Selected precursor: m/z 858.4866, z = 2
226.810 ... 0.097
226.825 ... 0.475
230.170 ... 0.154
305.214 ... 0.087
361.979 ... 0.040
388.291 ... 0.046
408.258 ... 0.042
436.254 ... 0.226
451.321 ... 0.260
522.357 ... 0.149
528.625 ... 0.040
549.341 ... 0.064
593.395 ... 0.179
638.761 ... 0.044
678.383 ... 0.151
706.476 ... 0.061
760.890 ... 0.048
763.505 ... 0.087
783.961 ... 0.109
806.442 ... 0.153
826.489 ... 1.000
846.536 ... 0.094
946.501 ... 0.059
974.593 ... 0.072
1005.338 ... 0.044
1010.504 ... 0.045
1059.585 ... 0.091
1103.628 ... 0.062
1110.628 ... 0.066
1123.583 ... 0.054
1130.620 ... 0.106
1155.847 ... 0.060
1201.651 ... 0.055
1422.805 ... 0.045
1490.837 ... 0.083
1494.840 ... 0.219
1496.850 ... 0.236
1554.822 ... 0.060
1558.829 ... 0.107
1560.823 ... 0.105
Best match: (tmtpro)-MLEQM(ox)GIAAK(tmtpro)
Reliability: 99%
PTMs: a TMTpro tag on the N-terminus, oxidation on M5 and a TMTpro tag on K10
Monoisotopic mass: 1714.9607 Da
Precursor error: -1.2 ppm
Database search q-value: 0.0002
Measured neutral mass: 1714.959 Da
Marked peaks: 451.321 [y1]; 522.357 [y2]; 593.395 [y3]; 706.476 [y4]; 763.505 [y5]; 436.254 [b1]; 549.341 [b2]; 678.383 [b3]; 806.442 [b4]; 1010.504 [b6]; 1123.583 [b7]; 846.536 [y6-CH4SO]; 974.593 [y7-CH4SO]; 946.501 [b6-CH4SO]; 1059.585 [b7-CH4SO]; 1130.620 [b8-CH4SO]; 1201.651 [b9-CH4SO]; 408.258 [a1]; 826.489 [prec-CH4SO++]; 305.214 [intact tag]

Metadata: The proteins were cleaved with trypsin. The peptides were measured on Orbitrap Fusion Lumos.